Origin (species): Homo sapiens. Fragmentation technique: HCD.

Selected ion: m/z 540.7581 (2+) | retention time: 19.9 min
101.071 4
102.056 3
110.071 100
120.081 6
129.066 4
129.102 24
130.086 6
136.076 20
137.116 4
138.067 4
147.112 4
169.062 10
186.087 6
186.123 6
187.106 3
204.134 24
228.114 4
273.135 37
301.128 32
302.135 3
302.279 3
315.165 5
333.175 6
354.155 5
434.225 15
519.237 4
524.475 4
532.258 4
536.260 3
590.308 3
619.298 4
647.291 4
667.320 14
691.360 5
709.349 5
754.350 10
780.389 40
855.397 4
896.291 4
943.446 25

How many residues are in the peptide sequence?
Residues: 9.

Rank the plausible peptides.
HYAFQTEGK, 99%

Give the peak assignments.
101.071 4 immonium Q
102.056 3 immonium E
110.071 100 immonium H
120.081 6 immonium F
129.066 4 ?
129.102 24 y1-H2O
130.086 6 y1-NH3
136.076 20 immonium Y
137.116 4 ?
138.067 4 ?
147.112 4 y1
169.062 10 ?
186.087 6 ?
186.123 6 y2-H2O
187.106 3 y2-NH3
204.134 24 y2
228.114 4 ?
273.135 37 a2
301.128 32 b2
302.135 3 ?
302.279 3 ?
315.165 5 y3-H2O
333.175 6 y3
354.155 5 b3-H2O
434.225 15 y4
519.237 4 b4
524.475 4 ?
532.258 4 ?
536.260 3 ?
590.308 3 ?
619.298 4 a5
647.291 4 b5
667.320 14 ?
691.360 5 ?
709.349 5 y6
754.350 10 ?
780.389 40 y7
855.397 4 ?
896.291 4 ?
943.446 25 y8